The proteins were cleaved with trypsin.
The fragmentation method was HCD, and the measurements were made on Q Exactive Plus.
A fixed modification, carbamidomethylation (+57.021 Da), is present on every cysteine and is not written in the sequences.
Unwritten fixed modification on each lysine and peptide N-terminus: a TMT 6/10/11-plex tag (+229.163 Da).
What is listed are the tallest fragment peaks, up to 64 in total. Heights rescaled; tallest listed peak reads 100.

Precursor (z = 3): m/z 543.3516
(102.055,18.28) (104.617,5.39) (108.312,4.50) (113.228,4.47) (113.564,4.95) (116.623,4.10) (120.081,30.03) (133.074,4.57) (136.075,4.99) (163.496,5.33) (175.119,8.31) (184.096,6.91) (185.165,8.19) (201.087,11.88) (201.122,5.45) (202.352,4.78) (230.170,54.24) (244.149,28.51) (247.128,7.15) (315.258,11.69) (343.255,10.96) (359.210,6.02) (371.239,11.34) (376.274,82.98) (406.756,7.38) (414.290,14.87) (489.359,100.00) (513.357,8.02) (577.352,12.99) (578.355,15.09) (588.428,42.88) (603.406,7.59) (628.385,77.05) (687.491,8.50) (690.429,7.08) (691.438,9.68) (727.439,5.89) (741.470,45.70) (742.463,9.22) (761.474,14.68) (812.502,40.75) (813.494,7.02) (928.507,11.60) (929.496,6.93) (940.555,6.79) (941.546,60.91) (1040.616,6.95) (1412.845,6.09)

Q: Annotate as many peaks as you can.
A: imm E 102.055; internal AE 201.087; tag ion 230.170; a1+ 315.258; b1+ 343.255; y1+ 376.274; b2+ 414.290; y2+ 489.359; b3+ 513.357; y3+ 588.428; b4+ 628.385; y4+ 687.491; b5+ 741.470; b6+ 812.502; b7+ 941.546; b8+ 1040.616

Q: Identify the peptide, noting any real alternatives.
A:
  LAVDLAEVVIK: 99%

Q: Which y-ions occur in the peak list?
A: y1, y2, y3 and y4.

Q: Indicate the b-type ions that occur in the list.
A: b1, b2, b3, b4, b5, b6, b7 and b8.